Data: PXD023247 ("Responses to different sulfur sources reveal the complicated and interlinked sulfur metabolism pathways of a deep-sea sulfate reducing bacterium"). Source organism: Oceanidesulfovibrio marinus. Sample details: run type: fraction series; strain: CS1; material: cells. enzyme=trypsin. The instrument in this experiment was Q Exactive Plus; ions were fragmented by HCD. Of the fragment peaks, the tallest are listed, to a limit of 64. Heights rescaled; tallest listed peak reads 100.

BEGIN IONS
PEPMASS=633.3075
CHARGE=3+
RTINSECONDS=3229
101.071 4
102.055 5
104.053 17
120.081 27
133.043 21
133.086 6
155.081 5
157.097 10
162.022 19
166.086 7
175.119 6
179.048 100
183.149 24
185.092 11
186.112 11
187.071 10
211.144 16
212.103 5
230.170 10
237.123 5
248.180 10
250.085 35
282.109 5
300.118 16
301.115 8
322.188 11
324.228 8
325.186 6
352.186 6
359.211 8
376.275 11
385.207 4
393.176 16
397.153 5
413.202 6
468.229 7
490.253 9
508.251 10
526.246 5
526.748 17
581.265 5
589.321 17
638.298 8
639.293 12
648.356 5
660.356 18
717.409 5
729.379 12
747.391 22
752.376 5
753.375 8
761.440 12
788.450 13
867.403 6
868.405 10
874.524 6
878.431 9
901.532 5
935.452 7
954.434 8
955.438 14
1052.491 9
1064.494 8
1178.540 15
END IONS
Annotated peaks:
  179.048 y(1)+ +C[+57.0215]
  250.085 y(2)+ +A
  397.153 y(3)+ +F
  359.211 b(1)+ +[+229.1629]-E
  490.253 b(2)+ +M
  589.321 b(3)+ +V
  660.356 b(4)+ +A
  747.391 b(5)+ +S
  878.431 b(6)+ +M
  935.452 b(7)+ +G
  1064.494 b(8)+ +E
  1178.540 b(9)+ +N
  729.379 b(5)-H2O+
  183.149 int. PI-CO
  187.071 int. GE
  211.144 int. PI
  212.103 int. NP
  301.115 int. GEN
  324.228 int. PII
  325.186 int. NPI
  102.055 imm E
  104.053 imm M
  120.081 imm F
  133.043 imm C(cam)
  230.170 tag ion
Peptide matches:
1. [+229.1629]-EMVASMGENPIIFAC[+57.0215]	99%
Modifications: a TMT 6/10/11-plex tag on the N-terminus and carbamidomethylation on C15
Elemental formula: C79[13C]4H133N18[15N]O25S3
Calculated monoisotopic mass: 1896.8987 Da
Explained intensity: 55%
Backbone bonds with an ion: 12 of 14
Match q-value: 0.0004
Measured neutral mass: 1896.901 Da
Peptide ends: one end was not made by the enzyme
Stretches of unproven order: P10-I12